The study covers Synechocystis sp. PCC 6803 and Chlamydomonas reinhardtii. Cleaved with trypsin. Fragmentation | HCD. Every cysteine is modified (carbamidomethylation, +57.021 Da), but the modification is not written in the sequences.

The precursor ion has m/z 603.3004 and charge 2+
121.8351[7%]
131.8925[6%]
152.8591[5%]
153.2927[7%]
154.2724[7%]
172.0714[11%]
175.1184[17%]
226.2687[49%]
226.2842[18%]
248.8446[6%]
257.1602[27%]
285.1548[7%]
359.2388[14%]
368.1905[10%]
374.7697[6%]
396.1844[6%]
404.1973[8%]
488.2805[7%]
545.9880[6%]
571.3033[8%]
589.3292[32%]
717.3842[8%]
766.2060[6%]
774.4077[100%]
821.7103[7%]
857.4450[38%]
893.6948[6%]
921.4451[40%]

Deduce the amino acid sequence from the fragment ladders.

Precursor at m/z 603.3004 and 2+, hence neutral mass 1204.586 Da.

y-ion ladder, read starting at the C-terminus, from H2O plus a proton (19.018):
y1 175.1184: +156.1006 = R
y3 359.2388: +184.1204 = maybe A + L/I; order not shown
y4 488.2805: +129.0417 = E
y5 589.3292: +101.0487 = T
y6 717.3842: +128.0550 = Q
y7 774.4077: +57.0235 = G
y8 921.4451: +147.0374 = M(+15.99)
Difference between MH+ and the last y ion: 284.15 = maybe Q + R; order not shown

Stepping through the b ions from the N-terminus, beginning from a proton (1.007):
b(n) 172.0714: +171.0641 = maybe G + N; order not shown
b(n) 285.1548: +113.0834 = L/I

Reading, N- to C-terminus: <gap 171.0641>LM[+15.9949]GQTE<gap 184.1204>R (unresolved stretches are given as masses). L = Leu or Ile.

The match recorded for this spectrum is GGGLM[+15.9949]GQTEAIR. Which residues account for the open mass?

The gap of 171.0641 is GGG, calculated 171.064.
The gap of 184.1204 is AI, calculated 184.121.
Its calculated mass is 1204.587 Da, and the precursor gives 1204.586.

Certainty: 0.99
Peaks accounted for: 172.0714 [b3] | 175.1184 [y1] | 257.1602 [a4] | 285.1548 [b4] | 359.2388 [y3] | 368.1905 [b5-CH4SO] | 488.2805 [y4] | 571.3033 [parent-CH4SO^2+] | 589.3292 [y5] | 717.3842 [y6] | 774.4077 [y7] | 857.4450 [y8-CH4SO] | 921.4451 [y8]